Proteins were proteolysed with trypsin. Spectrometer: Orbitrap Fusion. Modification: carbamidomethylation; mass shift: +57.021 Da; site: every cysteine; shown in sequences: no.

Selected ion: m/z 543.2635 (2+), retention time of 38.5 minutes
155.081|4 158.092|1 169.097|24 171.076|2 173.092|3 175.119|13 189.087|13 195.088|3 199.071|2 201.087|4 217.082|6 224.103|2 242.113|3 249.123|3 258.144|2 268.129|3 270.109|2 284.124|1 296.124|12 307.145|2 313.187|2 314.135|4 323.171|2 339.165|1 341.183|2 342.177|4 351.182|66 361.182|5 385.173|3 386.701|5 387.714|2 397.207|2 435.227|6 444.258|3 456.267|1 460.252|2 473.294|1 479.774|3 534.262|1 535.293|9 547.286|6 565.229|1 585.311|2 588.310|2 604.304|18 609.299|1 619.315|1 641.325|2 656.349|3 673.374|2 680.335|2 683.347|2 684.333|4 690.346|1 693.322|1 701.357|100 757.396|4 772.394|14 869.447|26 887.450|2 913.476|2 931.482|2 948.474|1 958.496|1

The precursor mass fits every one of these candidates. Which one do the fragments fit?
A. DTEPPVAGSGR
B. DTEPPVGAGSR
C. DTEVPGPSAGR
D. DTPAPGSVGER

Candidate D: DTPAPGSVGER.

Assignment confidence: 99%
Fragment matches: int(PG) at 155.081; y1-NH3 at 158.092; int(PA) at 169.097; y1 at 175.119; a2 at 189.087; b2-H2O at 199.071; b2 at 217.082; int(PGS-H2O) at 224.103; int(PGS) at 242.113; b3-H2O at 296.124; b3 at 314.135; int(PAPG) at 323.171; int(PGSV) at 341.183; y7-H2O²⁺ at 342.177; y7²⁺ at 351.182; y3 at 361.182; b4 at 385.173; y8²⁺ at 386.701; y9²⁺ at 435.227; y4 at 460.252; precursor-H2O²⁺ at 534.262; y5 at 547.286; y6 at 604.304; y7-H2O at 683.347; y7-NH3 at 684.333; y7 at 701.357; y8 at 772.394; y9 at 869.447